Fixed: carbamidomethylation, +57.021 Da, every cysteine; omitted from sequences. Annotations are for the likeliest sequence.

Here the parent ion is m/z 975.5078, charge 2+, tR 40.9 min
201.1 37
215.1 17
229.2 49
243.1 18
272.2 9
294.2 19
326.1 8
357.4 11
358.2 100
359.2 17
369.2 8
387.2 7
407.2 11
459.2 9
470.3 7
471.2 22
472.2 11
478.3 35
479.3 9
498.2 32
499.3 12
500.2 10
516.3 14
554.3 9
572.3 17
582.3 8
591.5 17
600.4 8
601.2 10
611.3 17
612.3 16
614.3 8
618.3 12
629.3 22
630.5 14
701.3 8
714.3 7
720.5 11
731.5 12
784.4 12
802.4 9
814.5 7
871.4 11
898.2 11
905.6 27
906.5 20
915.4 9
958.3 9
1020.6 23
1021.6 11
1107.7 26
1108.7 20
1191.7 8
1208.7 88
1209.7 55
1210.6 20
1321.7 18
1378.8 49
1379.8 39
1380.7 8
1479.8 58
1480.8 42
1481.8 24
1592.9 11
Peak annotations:
m/z 201.1: a2
m/z 229.2: b2
m/z 294.2: y2
m/z 358.2: b3
m/z 359.2: b3 iso1
m/z 407.2: y3
m/z 471.2: b4
m/z 478.3: y4
m/z 479.3: y4 iso1
m/z 554.3: b5-H2O
m/z 572.3: b5
m/z 591.5: y5
m/z 611.3: b6-H2O
m/z 629.3: b6
m/z 714.3: a7
m/z 720.5: y6
m/z 731.5: y14-H2O++
m/z 905.6: y8
m/z 906.5: y8 iso1
m/z 1020.6: y9
m/z 1021.6: y9 iso1
m/z 1107.7: y10
m/z 1108.7: y10 iso1
m/z 1191.7: y11-NH3
m/z 1208.7: y11
m/z 1209.7: y11 iso1
m/z 1321.7: y12
m/z 1378.8: y13
m/z 1379.8: y13 iso1
m/z 1479.8: y14
m/z 1480.8: y14 iso1
m/z 1592.9: y15
Proposed sequence: DLEITGITSDGQEIALFK (99%)
Chemical formula: C86H140N20O31 | Share of listed intensity explained: 71% | Bond coverage: 14 of 17 | Measured neutral mass: 1949.001 Da | Residues the ladder does not order: D1-L2, G11-Q12, F17-K18

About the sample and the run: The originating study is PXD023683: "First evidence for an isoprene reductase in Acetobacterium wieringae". Sample conditions: organism: enrichment culture (Acetobacterium wieringae and Comamonas sp.); material: cells; medium: H2/bicarbonate minimal medium; treatment: isoprene; time: 10 days. Digestion protease: trypsin. Fragmentation was carried out by HCD, with Orbitrap Fusion Lumos as the instrument. Expect fragment mass errors of up to 0.5 m/z.